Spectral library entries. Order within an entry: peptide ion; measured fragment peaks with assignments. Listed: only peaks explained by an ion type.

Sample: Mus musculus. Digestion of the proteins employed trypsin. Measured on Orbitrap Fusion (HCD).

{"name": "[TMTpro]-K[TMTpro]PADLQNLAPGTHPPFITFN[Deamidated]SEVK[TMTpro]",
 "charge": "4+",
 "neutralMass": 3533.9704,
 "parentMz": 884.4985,
 "ions": [[110.072, 323, "imm. H"], [120.081, 145, "imm. F"], [256.131, 119, "internal PGT"], [305.216, 205, "whole tag"], [369.264, 375, "b1^2"], [393.191, 122, "internal PGTH"], [451.323, 597, "y1"], [455.269, 178, "internal PPFI"], [510.824, 651, "b4^2"], [550.392, 141, "y2"], [567.366, 118, "b5^2"], [631.395, 269, "b6^2"], [651.382, 137, "b13^3"], [688.418, 783, "b7^2"], [737.522, 246, "b1"], [744.962, 549, "b8^2"], [766.468, 475, "y4"], [771.973, 106, "b9-17^2"], [780.479, 827, "b9^2"], [780.981, 912, "b9^2 M+1"], [792.441, 1000, "y11^2"], [881.494, 393, "y5"], [976.573, 166, "b13^2"], [988.537, 143, "y15^2"], [1020.640, 131, "b4"], [1028.564, 224, "y6"], [1129.616, 239, "y7"], [1375.830, 106, "b7"], [1559.939, 136, "b9"], [1583.864, 164, "y11"]]}
How sure: 99%

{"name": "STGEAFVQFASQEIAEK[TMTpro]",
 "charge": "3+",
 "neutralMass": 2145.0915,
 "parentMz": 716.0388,
 "ions": [[101.071, 92, "imm. Q"], [102.055, 91, "imm. E"], [120.081, 533, "imm. F"], [161.092, 44, "a2"], [171.077, 71, "b2-18"], [189.088, 74, "b2"], [228.098, 73, "b3-18"], [240.099, 74, "internal GEA-18"], [246.109, 43, "b3"], [258.109, 213, "internal GEA"], [305.216, 242, "whole tag"], [345.142, 141, "internal SQE"], [375.202, 90, "internal FVQ"], [428.178, 89, "b5-18"], [434.204, 50, "internal QFAS"], [451.322, 1000, "y1"], [562.354, 78, "y2-18"], [575.249, 54, "b6-18"], [580.365, 659, "y2"], [581.327, 257, "y8-18^2"], [593.260, 80, "b6"], [651.402, 898, "y3"], [764.490, 246, "y4"], [777.437, 56, "y11^2"], [820.384, 150, "b8"], [893.528, 103, "y5"]]}
How sure: 99%

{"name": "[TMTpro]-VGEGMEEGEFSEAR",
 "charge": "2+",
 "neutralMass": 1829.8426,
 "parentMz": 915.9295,
 "ions": [[158.092, 305, "y1-17"], [175.119, 952, "y1"], [246.156, 1000, "y2"], [305.216, 890, "whole tag"], [376.288, 701, "a1"], [404.284, 973, "b1"], [461.309, 327, "b2"], [590.350, 518, "b3"], [609.301, 347, "y5"], [778.412, 395, "b5"], [795.365, 974, "y7"], [907.441, 332, "b6"], [1241.521, 403, "y11"], [1427.573, 569, "y13"]]}
How sure: 99%

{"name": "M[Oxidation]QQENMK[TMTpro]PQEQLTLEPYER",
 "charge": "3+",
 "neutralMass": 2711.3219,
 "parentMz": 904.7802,
 "ions": [[101.071, 154, "imm. Q"], [175.119, 287, "y1"], [212.103, 196, "b2-64"], [258.092, 67, "b2-18"], [259.075, 181, "b2-17"], [276.102, 392, "b2"], [305.216, 603, "whole tag"], [340.162, 95, "b3-64"], [355.162, 263, "internal PQE"], [404.160, 287, "b3"], [483.222, 202, "internal PQEQ"], [547.256, 186, "y4-17"], [564.279, 1000, "y4"], [678.395, 290, "internal NMK[TMTpro]"], [693.323, 230, "y5"], [806.409, 220, "y6"], [907.454, 541, "y7"], [968.030, 253, "y13^2"], [1020.539, 425, "y8"], [1033.553, 173, "y14^2"], [1131.573, 95, "y9-17"], [1146.592, 228, "b7-64"], [1148.595, 281, "y9"], [1210.596, 148, "b7"], [1277.637, 244, "y10"], [1485.734, 158, "y12-17"], [1502.751, 969, "y12"]]}
How sure: 99%